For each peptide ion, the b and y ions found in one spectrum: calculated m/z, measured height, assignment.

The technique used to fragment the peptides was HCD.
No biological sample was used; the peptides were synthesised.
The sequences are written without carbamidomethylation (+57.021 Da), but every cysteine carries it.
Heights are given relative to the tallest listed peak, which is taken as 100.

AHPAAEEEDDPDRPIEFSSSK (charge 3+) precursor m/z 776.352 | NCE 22
1. 209.103 (47%) b2
2. 377.193 (1%) b4
3. 525.783 (1%) y9^2
4. 555.277 (1%) y5
5. 631.822 (10%) y11^2
6. 689.336 (3%) y12^2
7. 717.300 (1%) b13^2
8. 875.892 (1%) y15^2
9. 894.457 (1%) y8
10. 940.413 (2%) y16^2
11. 950.385 (1%) b9
12. 975.932 (3%) y17^2
13. 1011.450 (2%) y18^2
14. 1050.558 (1%) y9
15. 1059.977 (100%) y19^2
16. 1065.412 (3%) b10
17. 1262.638 (2%) y11

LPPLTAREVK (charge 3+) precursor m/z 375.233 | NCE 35
1. 147.113 (27%) y1
2. 211.144 (39%) b2
3. 246.181 (18%) y2
4. 308.197 (1%) b3
5. 352.208 (6%) y6^2
6. 375.237 (13%) b7^2
7. 408.751 (13%) y7^2
8. 439.758 (3%) b8^2
9. 457.277 (100%) y8^2
10. 505.803 (21%) y9^2
11. 531.325 (3%) y4
12. 602.362 (15%) y5
13. 703.410 (96%) y6
14. 816.494 (56%) y7
15. 913.547 (27%) y8

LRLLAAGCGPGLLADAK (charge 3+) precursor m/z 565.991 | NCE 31
1. 147.113 (17%) y1
2. 218.150 (65%) y2
3. 248.684 (1%) b4^2
4. 259.153 (1%) y5^2
5. 270.192 (6%) b2
6. 284.202 (5%) b5^2
7. 315.695 (1%) y6^2
8. 319.721 (10%) b6^2
9. 333.177 (21%) y3
10. 348.232 (6%) b7^2
11. 392.732 (79%) y8^2
12. 404.214 (43%) y4
13. 421.243 (15%) y9^2
14. 428.247 (1%) b8^2
15. 456.758 (2%) b9^2
16. 496.361 (21%) b4
17. 501.258 (8%) y10^2
18. 505.284 (2%) b10^2
19. 517.298 (71%) y5
20. 529.769 (1%) y11^2
21. 533.795 (5%) b11^2
22. 565.287 (2%) y12^2
23. 567.398 (58%) b5
24. 590.337 (3%) b12^2
25. 630.382 (23%) y6
26. 638.435 (57%) b6
27. 657.348 (2%) y14^2
28. 682.398 (1%) b14^2
29. 687.404 (66%) y7
30. 695.456 (80%) b7
31. 784.456 (100%) y8
32. 841.478 (77%) y9
33. 855.487 (31%) b8
34. 912.508 (60%) b9
35. 1001.508 (7%) y10
36. 1058.530 (6%) y11
37. 1066.583 (11%) b11
38. 1179.667 (3%) b12

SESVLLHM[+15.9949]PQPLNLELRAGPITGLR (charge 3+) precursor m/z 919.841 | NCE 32
1. 175.119 (12%) y1
2. 217.082 (10%) b2
3. 304.114 (18%) b3
4. 403.182 (16%) b4
5. 446.272 (1%) y4
6. 516.266 (14%) b5
7. 527.330 (10%) y10^2
8. 629.350 (6%) b6
9. 648.393 (1%) y12^2
10. 656.409 (2%) y6
11. 705.415 (2%) y13^2
12. 713.430 (2%) y7
13. 766.409 (17%) b7
14. 784.468 (5%) y8
15. 810.483 (11%) y15^2
16. 874.513 (3%) y16^2
17. 913.445 (10%) b8
18. 923.039 (100%) y17^2
19. 996.557 (14%) y18^2
20. 1053.653 (2%) y10
21. 1065.086 (13%) y19^2
22. 1121.628 (4%) y20^2

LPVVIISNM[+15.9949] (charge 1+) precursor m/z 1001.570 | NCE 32
1. 166.053 (5%) y1
2. 211.144 (10%) b2
3. 280.096 (8%) y2
4. 310.213 (29%) b3
5. 367.128 (10%) y3
6. 409.281 (100%) b4
7. 480.212 (5%) y4
8. 522.365 (50%) b5
9. 593.296 (2%) y5
10. 635.449 (7%) b6
11. 692.365 (1%) y6
12. 722.481 (1%) b7
13. 836.524 (1%) b8
14. 888.486 (1%) y8

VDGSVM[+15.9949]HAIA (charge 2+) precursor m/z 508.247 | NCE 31
1. 203.139 (13%) y2
2. 215.103 (100%) b2
3. 272.124 (18%) b3
4. 359.156 (5%) b4
5. 371.663 (6%) b7^2
6. 407.182 (16%) b8^2
7. 411.235 (35%) y4
8. 558.270 (26%) y5
9. 657.339 (15%) y6
10. 742.319 (8%) b7
11. 744.371 (10%) y7
12. 801.392 (85%) y8
13. 813.356 (42%) b8
14. 916.419 (86%) y9

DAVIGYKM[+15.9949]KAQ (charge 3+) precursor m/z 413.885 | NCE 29
1. 147.076 (25%) y1
2. 187.071 (37%) b2
3. 218.114 (6%) y2
4. 286.140 (10%) b3
5. 311.173 (6%) y5^2
6. 346.208 (4%) y3
7. 392.705 (10%) y6^2
8. 421.215 (76%) y7^2
9. 477.758 (100%) y8^2
10. 493.244 (10%) y4
11. 527.292 (69%) y9^2
12. 547.289 (6%) b10^2
13. 562.810 (10%) y10^2
14. 621.339 (10%) y5
15. 784.402 (3%) y6
16. 841.424 (23%) y7

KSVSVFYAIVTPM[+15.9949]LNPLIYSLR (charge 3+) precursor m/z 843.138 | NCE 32
1. 175.119 (13%) y1
2. 288.203 (6%) y2
3. 375.235 (10%) y3
4. 431.263 (12%) y7^2
5. 441.740 (6%) b8^2
6. 501.303 (9%) b5
7. 538.298 (23%) y4
8. 648.372 (14%) b6
9. 651.382 (26%) y5
10. 666.871 (45%) y11^2
11. 717.395 (9%) y12^2
12. 811.435 (16%) b7
13. 861.519 (100%) y7
14. 882.472 (53%) b8
15. 882.474 (53%) b16^2
16. 975.562 (44%) y8
17. 995.556 (50%) b9
18. 995.558 (50%) b18^2
19. 1088.646 (30%) y9
20. 1094.625 (22%) b10
21. 1195.672 (20%) b11
22. 1332.734 (40%) y11

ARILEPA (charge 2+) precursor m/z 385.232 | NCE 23
1. 187.108 (79%) y2
2. 227.660 (1%) b4^2
3. 228.146 (4%) b2
4. 292.182 (2%) b5^2
5. 316.150 (1%) y3
6. 340.708 (2%) b6^2
7. 341.230 (4%) b3
8. 454.314 (18%) b4
9. 583.356 (100%) b5
10. 680.409 (1%) b6
11. 698.420 (1%) y6

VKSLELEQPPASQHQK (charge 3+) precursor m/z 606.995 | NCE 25
1. 147.113 (5%) y1
2. 228.171 (19%) b2
3. 275.171 (3%) y2
4. 400.232 (7%) b7^2
5. 412.230 (2%) y3
6. 428.287 (3%) b4
7. 446.735 (100%) y8^2
8. 464.261 (12%) b8^2
9. 510.765 (3%) y9^2
10. 512.787 (5%) b9^2
11. 557.329 (5%) b5
12. 575.286 (2%) y10^2
13. 627.321 (3%) y5
14. 631.828 (6%) y11^2
15. 670.413 (6%) b6
16. 696.349 (5%) y12^2
17. 698.358 (5%) y6
18. 752.891 (5%) y13^2
19. 795.411 (35%) y7
20. 796.407 (62%) y14^2
21. 799.456 (14%) b7
22. 892.464 (53%) y8
23. 927.515 (40%) b8
24. 1020.522 (3%) y9

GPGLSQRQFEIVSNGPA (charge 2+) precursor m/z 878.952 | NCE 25
1. 155.081 (8%) b2
2. 187.108 (96%) y2
3. 212.103 (4%) b3
4. 244.129 (52%) y3
5. 325.187 (4%) b4
6. 358.172 (28%) y4
7. 412.219 (5%) b5
8. 445.204 (56%) y5
9. 540.278 (2%) b6
10. 544.273 (30%) y6
11. 550.778 (17%) b10^2
12. 607.320 (36%) b11^2
13. 656.854 (23%) b12^2
14. 657.357 (24%) y7
15. 696.379 (8%) b7
16. 700.370 (12%) b13^2
17. 757.392 (18%) b14^2
18. 785.902 (52%) b15^2
19. 786.399 (25%) y8
20. 824.437 (7%) b8
21. 834.429 (10%) b16^2
22. 850.442 (3%) y16^2
23. 971.506 (17%) b9
24. 1100.548 (35%) b10
25. 1213.632 (65%) b11
26. 1312.701 (100%) b12
27. 1345.686 (4%) y12
28. 1399.733 (22%) b13
29. 1432.718 (6%) y13
30. 1513.776 (19%) b14
31. 1570.797 (23%) b15

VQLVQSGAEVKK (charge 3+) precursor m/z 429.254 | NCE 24
1. 147.113 (6%) y1
2. 228.134 (46%) b2
3. 252.163 (1%) y4^2
4. 275.208 (4%) y2
5. 287.682 (2%) y5^2
6. 316.192 (4%) y6^2
7. 341.218 (17%) b3
8. 359.708 (7%) y7^2
9. 374.276 (3%) y3
10. 423.738 (18%) y8^2
11. 440.287 (8%) b4
12. 473.272 (22%) y9^2
13. 503.319 (7%) y4
14. 529.814 (100%) y10^2
15. 568.345 (3%) b5
16. 574.356 (4%) y5
17. 593.843 (29%) y11^2
18. 631.377 (12%) y6
19. 718.409 (29%) y7
20. 846.468 (17%) y8
21. 945.536 (4%) y9

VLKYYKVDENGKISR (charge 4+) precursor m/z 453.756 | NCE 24
1. 175.119 (1%) y1
2. 188.121 (1%) y3^2
3. 213.160 (11%) b2
4. 252.169 (1%) y4^2
5. 262.151 (3%) y2
6. 280.679 (3%) y5^2
7. 337.701 (5%) y6^2
8. 339.849 (4%) y9^3
9. 341.255 (1%) b3
10. 375.235 (10%) y3
11. 382.547 (2%) y10^3
12. 398.242 (3%) b6^2
13. 402.222 (7%) y7^2
14. 436.902 (2%) y11^3
15. 437.231 (1%) b11^3
16. 447.776 (2%) b7^2
17. 459.736 (17%) y8^2
18. 479.929 (1%) b12^3
19. 491.256 (15%) y12^3
20. 503.330 (1%) y4
21. 504.318 (2%) b4
22. 505.289 (2%) b8^2
23. 509.270 (21%) y9^2
24. 517.624 (1%) b13^3
25. 533.954 (100%) y13^3
26. 560.352 (1%) y5
27. 569.811 (1%) b9^2
28. 571.649 (62%) y14^3
29. 573.317 (4%) y10^2
30. 654.849 (4%) y11^2
31. 655.343 (4%) b11^2
32. 667.381 (1%) b5
33. 674.394 (1%) y6
34. 719.390 (1%) b12^2
35. 736.381 (11%) y12^2
36. 795.476 (1%) b6
37. 800.428 (1%) y13^2
38. 803.437 (1%) y7
39. 918.464 (1%) y8
40. 1017.532 (1%) y9